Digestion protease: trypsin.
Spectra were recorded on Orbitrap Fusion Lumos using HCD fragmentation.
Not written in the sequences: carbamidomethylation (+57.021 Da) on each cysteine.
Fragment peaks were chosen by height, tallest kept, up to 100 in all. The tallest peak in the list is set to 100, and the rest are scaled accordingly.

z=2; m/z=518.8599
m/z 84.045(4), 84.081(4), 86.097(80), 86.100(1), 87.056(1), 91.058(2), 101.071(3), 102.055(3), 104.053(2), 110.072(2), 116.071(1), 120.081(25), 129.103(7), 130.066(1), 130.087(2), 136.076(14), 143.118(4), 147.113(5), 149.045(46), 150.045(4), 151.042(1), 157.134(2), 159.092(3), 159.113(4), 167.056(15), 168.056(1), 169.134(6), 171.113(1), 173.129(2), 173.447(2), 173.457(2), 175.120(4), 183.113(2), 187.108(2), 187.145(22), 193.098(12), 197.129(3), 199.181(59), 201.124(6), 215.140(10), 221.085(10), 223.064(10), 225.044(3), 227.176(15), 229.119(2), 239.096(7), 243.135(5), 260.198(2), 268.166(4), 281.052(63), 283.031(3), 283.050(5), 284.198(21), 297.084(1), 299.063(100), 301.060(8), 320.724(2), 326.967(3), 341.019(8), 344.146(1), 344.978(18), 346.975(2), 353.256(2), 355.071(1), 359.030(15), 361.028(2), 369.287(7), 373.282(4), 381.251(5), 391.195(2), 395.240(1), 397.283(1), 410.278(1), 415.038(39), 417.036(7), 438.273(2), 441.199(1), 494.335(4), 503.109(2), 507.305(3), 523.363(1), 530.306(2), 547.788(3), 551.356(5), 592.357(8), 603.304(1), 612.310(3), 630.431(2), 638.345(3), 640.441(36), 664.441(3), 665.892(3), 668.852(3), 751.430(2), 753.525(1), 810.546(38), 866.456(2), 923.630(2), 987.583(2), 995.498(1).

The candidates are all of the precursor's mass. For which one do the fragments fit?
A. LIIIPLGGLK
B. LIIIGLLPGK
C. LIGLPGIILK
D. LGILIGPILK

Answer: C (LIGLPGIILK). b and y ions with a match: 5 for A, 4 for B, 14 for C and 11 for D.

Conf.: 0.99
Matched peaks: Imm-K-NH3 (84.081), Imm-L/I (86.097), y1-H2O (129.103), y1-NH3 (130.087), y1 (147.113), a2 (199.181), b2 (227.176), y2 (260.198), GLP internal (268.166), b3 (284.198), y6 2+ (320.724), a4 (369.287), y3 (373.282), IGLP internal (381.251), b4 (397.283), b5 (494.335), a6 (523.363), b6 (551.356), y6 (640.441), b7 (664.441), y7 (753.525), y8 (810.546), y9 (923.630)